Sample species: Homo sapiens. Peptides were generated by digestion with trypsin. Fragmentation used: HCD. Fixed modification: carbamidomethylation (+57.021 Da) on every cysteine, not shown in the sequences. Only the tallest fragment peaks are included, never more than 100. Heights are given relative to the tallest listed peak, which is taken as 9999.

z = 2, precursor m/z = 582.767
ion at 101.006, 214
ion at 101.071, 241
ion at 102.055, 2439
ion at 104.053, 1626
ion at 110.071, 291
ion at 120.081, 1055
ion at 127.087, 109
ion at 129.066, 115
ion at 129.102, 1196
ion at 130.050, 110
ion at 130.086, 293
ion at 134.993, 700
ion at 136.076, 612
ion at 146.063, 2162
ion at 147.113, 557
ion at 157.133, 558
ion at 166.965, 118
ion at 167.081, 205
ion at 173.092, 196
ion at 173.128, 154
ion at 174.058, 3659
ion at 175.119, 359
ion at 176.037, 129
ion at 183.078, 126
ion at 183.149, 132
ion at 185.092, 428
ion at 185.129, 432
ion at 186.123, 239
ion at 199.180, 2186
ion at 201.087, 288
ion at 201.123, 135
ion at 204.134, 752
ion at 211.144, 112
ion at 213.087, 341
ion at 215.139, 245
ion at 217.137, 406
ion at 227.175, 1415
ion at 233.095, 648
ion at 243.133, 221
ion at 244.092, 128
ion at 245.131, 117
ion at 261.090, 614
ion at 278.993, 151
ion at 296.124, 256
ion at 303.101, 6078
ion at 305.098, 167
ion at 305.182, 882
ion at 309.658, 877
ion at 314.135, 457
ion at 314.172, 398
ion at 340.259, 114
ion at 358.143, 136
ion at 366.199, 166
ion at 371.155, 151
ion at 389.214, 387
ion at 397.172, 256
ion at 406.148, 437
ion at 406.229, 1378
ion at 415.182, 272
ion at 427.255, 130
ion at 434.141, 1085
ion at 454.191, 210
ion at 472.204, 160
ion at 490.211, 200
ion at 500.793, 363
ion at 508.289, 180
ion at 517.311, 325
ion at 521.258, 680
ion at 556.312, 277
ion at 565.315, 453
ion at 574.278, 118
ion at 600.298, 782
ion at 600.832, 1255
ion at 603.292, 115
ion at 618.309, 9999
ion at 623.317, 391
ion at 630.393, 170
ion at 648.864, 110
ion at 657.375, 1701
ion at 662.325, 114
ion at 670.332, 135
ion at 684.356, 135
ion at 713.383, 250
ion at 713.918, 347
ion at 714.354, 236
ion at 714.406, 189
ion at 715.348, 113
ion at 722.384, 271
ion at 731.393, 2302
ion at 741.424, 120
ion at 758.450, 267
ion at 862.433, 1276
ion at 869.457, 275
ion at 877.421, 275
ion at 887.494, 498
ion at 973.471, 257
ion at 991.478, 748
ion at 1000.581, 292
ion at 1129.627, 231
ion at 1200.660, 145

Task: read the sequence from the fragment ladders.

The neutral mass is 1163.519 Da for the 2+ precursor at m/z 582.767.

The y series goes from the C-terminus, and its starting value is water plus a proton (19.018):
y1 147.113: +128.095 = K
y2 204.134: +57.021 = G
y3 305.182: +101.048 = T
y4 406.229: +101.047 = T
y5 521.258: +115.029 = D
y6 618.309: +97.051 = P
y7 731.393: +113.084 = L/I
y8 862.433: +131.040 = M
y9 991.478: +129.045 = E
Whole peptide (MH+) minus the last y ion: 173.05 = M with the terminal +42.01

b ions read from the N-terminal end; the starting point is a proton (1.007):
b1 174.058: +173.051 = M with the terminal +42.01
b2 303.101: +129.043 = E
b3 434.141: +131.040 = M

Peptide: (+42.01)-MEMLPDTTGK | calculated mass: 1163.520 Da. The mass differences alone cannot distinguish L from I.

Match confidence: 99%
Matched peaks: 618.309 (y(6)) | 303.101 (b(2)) | 174.058 (b(1)) | 102.055 (imm. E) | 731.393 (y(7)) | 146.063 (a(1)) | 104.053 (imm. M) | 406.229 (y(4)) | 862.433 (y(8)) | 129.102 (y(1)-H2O) | 434.141 (b(3)) | 305.182 (y(3)) | 309.658 (y(6) 2+) | 600.298 (y(6)-H2O) | 204.134 (y(2)) | 991.478 (y(9)) | 521.258 (y(5)) | 233.095 (int(EM-CO)) | 261.090 (int(EM)) | 147.113 (y(1)) | 314.135 (int(PDT)) | 406.148 (a(3)) | 185.092 (int(PD-CO)) | 217.137 (int(ML-CO)) | 213.087 (int(PD)) | 130.086 (y(1)-NH3) | 415.182 (int(PDTT)) | 973.471 (y(9)-H2O) | 296.124 (int(PDT-H2O)) | 713.383 (y(7)-H2O) | 186.123 (y(2)-H2O) | 366.199 (y(7) 2+) | 472.204 (int(PDTTG)) | 183.149 (int(LP-CO)) | 245.131 (int(ML)) | 211.144 (int(LP))